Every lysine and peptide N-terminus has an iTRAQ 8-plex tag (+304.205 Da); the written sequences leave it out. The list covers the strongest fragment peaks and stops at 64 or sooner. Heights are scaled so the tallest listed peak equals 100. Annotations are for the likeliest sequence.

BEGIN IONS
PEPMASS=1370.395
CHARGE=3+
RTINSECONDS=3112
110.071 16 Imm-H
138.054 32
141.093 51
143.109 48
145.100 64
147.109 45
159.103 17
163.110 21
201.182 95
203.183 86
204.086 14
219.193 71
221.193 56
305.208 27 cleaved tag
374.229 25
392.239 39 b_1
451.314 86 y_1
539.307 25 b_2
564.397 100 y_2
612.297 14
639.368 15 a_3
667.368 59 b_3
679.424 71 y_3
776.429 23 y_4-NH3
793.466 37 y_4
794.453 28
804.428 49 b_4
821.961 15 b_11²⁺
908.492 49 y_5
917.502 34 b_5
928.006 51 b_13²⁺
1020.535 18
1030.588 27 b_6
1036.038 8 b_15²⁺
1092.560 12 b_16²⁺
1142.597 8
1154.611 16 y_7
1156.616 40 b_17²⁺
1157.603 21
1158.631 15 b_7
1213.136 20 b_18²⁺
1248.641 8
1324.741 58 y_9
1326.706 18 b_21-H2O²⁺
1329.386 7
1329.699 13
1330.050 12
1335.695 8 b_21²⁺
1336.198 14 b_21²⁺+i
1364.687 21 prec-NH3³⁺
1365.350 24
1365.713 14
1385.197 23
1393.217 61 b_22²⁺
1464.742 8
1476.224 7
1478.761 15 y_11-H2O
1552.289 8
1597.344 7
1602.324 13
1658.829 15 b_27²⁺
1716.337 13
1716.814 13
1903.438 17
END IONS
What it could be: {"SFQHLLQTLNRPDSELQLSTGN(deam)GLFVN(deam)NDLK": 0.80, "SFQHLLQTLNRPDSELQLSTGN(deam)GLFVNN(deam)DLK": 0.20}

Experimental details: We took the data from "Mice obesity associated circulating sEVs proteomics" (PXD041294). Experimental condition: organism: Mus musculus; strain: C57BL/6; material: circulating small extracellular vesicles from blood; extract: ultracentrifugation-purified small extracellular vesicles, tryptic peptides; diet: control diet and high fat diet samples mixed (iTRAQ). Digestion was done with trypsin. Measurements were performed with Q Exactive as the instrument.